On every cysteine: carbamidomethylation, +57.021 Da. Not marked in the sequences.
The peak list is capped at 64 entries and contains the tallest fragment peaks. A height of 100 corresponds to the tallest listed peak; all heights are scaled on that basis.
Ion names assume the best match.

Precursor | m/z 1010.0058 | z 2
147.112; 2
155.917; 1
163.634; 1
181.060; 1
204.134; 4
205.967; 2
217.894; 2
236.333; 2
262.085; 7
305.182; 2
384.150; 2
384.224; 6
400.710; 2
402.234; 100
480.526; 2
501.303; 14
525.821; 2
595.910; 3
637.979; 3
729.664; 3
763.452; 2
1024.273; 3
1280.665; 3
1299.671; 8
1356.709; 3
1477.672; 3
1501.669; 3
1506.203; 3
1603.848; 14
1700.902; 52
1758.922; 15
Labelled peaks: y1 147.112 | y2 204.134 | b2 262.085 | y3 305.182 | y4-H2O 384.224 | y4 402.234 | y5 501.303 | b14-NH3 1501.669 | y15 1603.848 | y16 1700.902
Top candidate: NM[Oxidation]GPPGGLQEFNFIVPTGK (confidence 0.90)
Mods: oxidation on M2
Intensity explained: 75%
Bonds covered: 8 of 18
Protein match: Far upstream element-binding protein 1 (Fubp1, Q91WJ8)
Residues: 365-383
Taxon: Mus musculus
Cleavage: one end was not made by the enzyme

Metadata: The sample comes from Mus musculus. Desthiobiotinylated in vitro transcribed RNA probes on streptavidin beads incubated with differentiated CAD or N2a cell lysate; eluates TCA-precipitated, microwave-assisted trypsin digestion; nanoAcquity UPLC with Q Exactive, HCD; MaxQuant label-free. The sample: material: RNA pull-down eluate from differentiated neuronal cell lysate; extract: desthiobiotinylated RNA affinity purification. Protease: trypsin. Note that the instrument was Q Exactive HF. Charge deconvolution was applied to those fragments whose charge was readable.